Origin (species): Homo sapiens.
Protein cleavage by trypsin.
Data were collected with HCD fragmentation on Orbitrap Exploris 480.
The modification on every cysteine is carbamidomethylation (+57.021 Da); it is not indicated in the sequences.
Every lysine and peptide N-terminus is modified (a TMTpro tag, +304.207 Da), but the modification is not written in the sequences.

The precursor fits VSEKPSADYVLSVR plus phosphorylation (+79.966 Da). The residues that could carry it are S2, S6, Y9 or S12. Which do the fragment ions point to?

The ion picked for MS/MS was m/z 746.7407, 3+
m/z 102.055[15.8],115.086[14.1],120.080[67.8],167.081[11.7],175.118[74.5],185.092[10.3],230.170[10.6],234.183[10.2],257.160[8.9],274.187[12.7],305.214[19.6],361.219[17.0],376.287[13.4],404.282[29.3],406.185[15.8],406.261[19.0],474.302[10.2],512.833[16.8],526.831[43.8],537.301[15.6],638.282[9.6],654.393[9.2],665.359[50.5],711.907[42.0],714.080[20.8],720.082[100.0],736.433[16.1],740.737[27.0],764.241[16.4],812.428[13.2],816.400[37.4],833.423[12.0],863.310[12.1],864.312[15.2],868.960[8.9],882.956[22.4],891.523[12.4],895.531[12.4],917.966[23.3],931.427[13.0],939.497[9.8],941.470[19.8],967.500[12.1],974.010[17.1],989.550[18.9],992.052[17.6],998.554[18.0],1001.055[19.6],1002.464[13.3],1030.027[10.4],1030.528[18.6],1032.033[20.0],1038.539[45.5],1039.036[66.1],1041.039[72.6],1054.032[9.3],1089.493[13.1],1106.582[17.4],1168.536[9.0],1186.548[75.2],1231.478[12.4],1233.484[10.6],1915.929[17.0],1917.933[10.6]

Modified at Y9: VSEKPSADY(ph)VLSVR. Putting the modification on Y9 matches b_8++ at 711.907, y_6 at 816.400 and y_8 at 1002.464; putting it on S6 does not. Evidence: y_3 at 361.219, b_9++ at 833.423 and b_10++ at 882.956. Fits Y9. Does not fit S12. There is a fit between b_4++ at 526.831, b_8++ at 711.907 and y_10 at 1186.548 and Y9, and none between b_4++ at 526.831, b_8++ at 711.907 and y_10 at 1186.548 and S2.

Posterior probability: 0.99
Peaks accounted for:
* 102.055 = Imm-E
* 175.118 = y_1
* 257.160 = y_2-NH3
* 274.187 = y_2
* 305.214 = cleaved tag
* 361.219 = y_3
* 376.287 = a_1
* 404.282 = b_1
* 474.302 = y_4
* 526.831 = b_4++
* 654.393 = b_7++
* 711.907 = b_8++
* 714.080 = p-H3PO4+++
* 740.737 = p-H2O+++
* 816.400 = y_6
* 833.423 = b_9++
* 882.956 = b_10++
* 917.966 = y_13++
* 931.427 = y_7
* 939.497 = b_11++
* 974.010 = b_12-H2O++
* 1002.464 = y_8
* 1089.493 = y_9
* 1168.536 = y_10-H2O
* 1186.548 = y_10